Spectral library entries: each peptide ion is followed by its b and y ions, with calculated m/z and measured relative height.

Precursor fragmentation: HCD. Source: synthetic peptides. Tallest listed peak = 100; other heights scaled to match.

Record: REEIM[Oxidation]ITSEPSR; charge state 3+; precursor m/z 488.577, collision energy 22
175.119 | 3 y1
180.106 | 4 y3²⁺
264.642 | 2 b4²⁺
288.143 | 3 y5²⁺
338.160 | 75 b5²⁺
338.667 | 36 y6²⁺
359.204 | 43 y3
394.702 | 11 b6²⁺
395.209 | 10 y7²⁺
415.194 | 6 b3
445.226 | 87 b7²⁺
468.726 | 5 y8²⁺
488.246 | 58 y4
528.278 | 41 b4
553.263 | 1 b9²⁺
575.278 | 100 y5
675.313 | 66 b5
676.326 | 87 y6
788.397 | 26 b6
789.410 | 39 y7
889.445 | 6 b7
976.477 | 1 b8
1105.519 | 1 b9

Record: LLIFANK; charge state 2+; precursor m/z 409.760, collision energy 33
147.113 | 26 y1
227.175 | 62 b2
240.134 | 2 y4²⁺
261.156 | 98 y2
332.193 | 90 y3
340.259 | 2 b3
479.261 | 100 y4
592.345 | 100 y5
705.429 | 29 y6

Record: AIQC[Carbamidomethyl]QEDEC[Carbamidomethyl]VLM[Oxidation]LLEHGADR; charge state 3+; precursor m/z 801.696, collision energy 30
175.119 | 56 y1
185.128 | 68 b2
278.135 | 6 y5²⁺
290.146 | 5 y2
313.187 | 54 b3
361.183 | 7 y3
418.204 | 74 y4
455.741 | 7 y8²⁺
473.218 | 8 b4
529.258 | 28 y9²⁺
555.263 | 100 y5
585.800 | 32 y10²⁺
635.335 | 7 y11²⁺
684.306 | 96 y6
715.350 | 42 y12²⁺
779.871 | 36 y13²⁺
797.390 | 92 y7
837.385 | 57 y14²⁺
901.906 | 61 y15²⁺
910.474 | 61 y8
965.935 | 30 y16²⁺
1045.951 | 92 y17²⁺
1057.510 | 53 y9
1109.980 | 28 y18²⁺
1170.594 | 38 y10
1269.662 | 16 y11
1429.693 | 9 y12

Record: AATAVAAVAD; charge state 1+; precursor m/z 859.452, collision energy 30
143.081 | 9 b2
205.082 | 7 y2
244.129 | 11 b3
315.166 | 45 b4
414.235 | 54 b5
446.225 | 15 y5
485.272 | 73 b6
556.309 | 100 b7
655.377 | 18 b8

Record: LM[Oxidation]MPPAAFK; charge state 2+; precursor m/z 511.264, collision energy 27
147.113 | 6 y1
261.127 | 62 b2
294.181 | 3 y2
315.684 | 3 y6²⁺
365.218 | 2 y3
392.167 | 14 b3
454.722 | 15 y8²⁺
533.308 | 10 y5
630.361 | 92 y6
728.347 | 2 b7
761.401 | 100 y7
875.415 | 2 b8
908.437 | 9 y8

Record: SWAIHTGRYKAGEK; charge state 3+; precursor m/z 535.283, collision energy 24
274.119 | 29 b2
345.156 | 11 b3
505.275 | 4 y9²⁺
573.804 | 21 y10²⁺
630.346 | 21 y11²⁺
665.865 | 100 y12²⁺

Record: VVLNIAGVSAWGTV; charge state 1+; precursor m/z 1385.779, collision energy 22
426.271 | 5 b4
462.235 | 5 y4
533.272 | 1 y5
539.355 | 12 b5
610.392 | 11 b6
620.304 | 7 y6
667.414 | 17 b7
719.372 | 7 y7
766.482 | 100 b8
776.394 | 28 y8
847.431 | 26 y9
853.514 | 28 b9
924.551 | 36 b10
960.515 | 6 y10
1074.558 | 9 y11
1110.631 | 76 b11
1167.652 | 27 b12
1187.642 | 10 y12
1268.700 | 24 b13

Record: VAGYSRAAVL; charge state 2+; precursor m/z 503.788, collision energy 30
132.102 | 12 y1
171.113 | 41 b2
228.134 | 8 b3
231.170 | 8 y2
353.188 | 3 b7²⁺
388.706 | 5 b8²⁺
390.224 | 1 y7²⁺
391.198 | 1 b4
529.346 | 2 y5
616.378 | 18 y6
634.331 | 1 b6
705.368 | 12 b7
776.405 | 31 b8
779.441 | 9 y7
836.462 | 100 y8
875.473 | 17 b9
907.500 | 48 y9

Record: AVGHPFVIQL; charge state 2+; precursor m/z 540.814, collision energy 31
132.102 | 17 y1
171.113 | 2 b2
260.160 | 12 y2
354.695 | 4 b7²⁺
365.193 | 26 b4
411.237 | 4 b8²⁺
462.246 | 2 b5
609.314 | 20 b6
708.383 | 100 b7
821.467 | 58 b8
949.525 | 11 b9

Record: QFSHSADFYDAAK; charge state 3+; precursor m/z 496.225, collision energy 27
147.113 | 32 y1
218.150 | 22 y2
250.616 | 2 b4²⁺
284.142 | 16 y5²⁺
289.187 | 47 y3
294.132 | 2 b5²⁺
357.676 | 14 y6²⁺
404.214 | 83 y4
562.754 | 15 y10²⁺
567.277 | 100 y5
599.744 | 2 b10²⁺
606.270 | 26 y11²⁺
670.781 | 2 b12²⁺
679.804 | 14 y12²⁺
714.346 | 46 y6
773.321 | 3 b7
829.373 | 51 y7
900.410 | 21 y8
987.442 | 19 y9